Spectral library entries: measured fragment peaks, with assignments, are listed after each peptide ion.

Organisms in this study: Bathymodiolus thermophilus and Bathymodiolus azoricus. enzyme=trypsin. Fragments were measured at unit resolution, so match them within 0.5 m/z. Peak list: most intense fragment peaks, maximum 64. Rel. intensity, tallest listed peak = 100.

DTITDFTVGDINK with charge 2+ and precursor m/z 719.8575
312.36 32
460.55 16
489.37 53 y4
546.29 100 y5 or b5
547.05 28
567.42 17
584.51 15
590.03 25
627.53 16
630.32 22
644.46 38
645.49 39 y6
646.58 22
657.59 16
659.02 30
675.32 46 b6-H2O
676.52 19 b6-H2O isotope
677.40 17
683.44 26
693.40 27 b6
696.38 15
701.84 72
702.51 77
707.52 31
708.70 24
710.80 72 precursor-H2O 2+
711.43 40
728.44 16 y7-H2O
746.40 64 y7
747.53 15 y7 isotope
757.56 56
774.72 18
776.49 17 b7-H2O
784.01 32
792.55 16
794.54 31 b7
795.45 28
796.76 17
819.52 16
834.28 31
835.07 42
839.45 15
856.54 37
857.61 21
875.32 78
876.40 24
882.33 15
891.50 55
892.42 23
893.53 66 y8
894.59 33 y8 isotope
910.74 17
932.66 22
940.74 81
941.53 18
950.50 49 b9
990.48 19 y9-H2O
1008.55 43 y9
1009.64 18 y9 isotope
1109.70 84 y10
1110.69 21 y10 isotope
1212.77 42
1223.74 16
1293.66 16
Reliability: 99%